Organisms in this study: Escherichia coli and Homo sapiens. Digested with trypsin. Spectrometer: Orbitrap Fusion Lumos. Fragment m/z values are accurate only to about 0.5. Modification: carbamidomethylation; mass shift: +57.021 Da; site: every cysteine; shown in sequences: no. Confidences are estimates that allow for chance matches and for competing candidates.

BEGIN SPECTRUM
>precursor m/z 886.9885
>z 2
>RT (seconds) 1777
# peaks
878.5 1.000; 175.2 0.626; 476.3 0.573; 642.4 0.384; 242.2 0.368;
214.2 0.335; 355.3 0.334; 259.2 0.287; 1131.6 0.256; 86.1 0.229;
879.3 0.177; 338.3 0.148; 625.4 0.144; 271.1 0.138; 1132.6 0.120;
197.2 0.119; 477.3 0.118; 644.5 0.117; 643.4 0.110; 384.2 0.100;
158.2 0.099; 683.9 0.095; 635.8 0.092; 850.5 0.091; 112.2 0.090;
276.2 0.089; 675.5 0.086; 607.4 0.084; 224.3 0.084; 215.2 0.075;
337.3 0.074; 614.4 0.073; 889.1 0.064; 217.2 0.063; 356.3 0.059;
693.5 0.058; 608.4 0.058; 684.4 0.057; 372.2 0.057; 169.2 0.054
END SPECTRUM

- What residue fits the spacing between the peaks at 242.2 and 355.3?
  Between the peaks lies a gap of 113.1, matching leucine or isoleucine (L/I), for which the residue mass is 113.1.

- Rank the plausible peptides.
  QLLMRPAISASESITR
How sure: secure, 99%

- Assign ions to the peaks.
  175.2 -> y1, 276.2 -> y2, 476.3 -> y4, 850.5 -> y8, 1131.6 -> y11, 644.5 -> y12^2, 242.2 -> b2, 355.3 -> b3, 642.4 -> b5, 158.2 -> y1-NH3, 259.2 -> y2-NH3, 372.2 -> y3-NH3, 224.3 -> b2-H2O, 337.3 -> b3-H2O, 338.3 -> b3-NH3, 625.4 -> b5-NH3, 214.2 -> a2, 614.4 -> a5, 878.5 -> p-H2O^2, 86.1 -> imm L/I, 356.3 -> b3 isotope, 477.3 -> y4 isotope, 643.4 -> b5 isotope, 1132.6 -> y11 isotope

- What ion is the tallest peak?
  The ion p-H2O^2 accounts for m/z 878.5: the whole peptide after loss of water.

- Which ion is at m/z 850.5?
  m/z 850.5 is identified as y8, representing the last 8 residues (SASESITR), charge 1+.

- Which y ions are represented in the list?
  y1, y2, y4, y8, y11 and y12.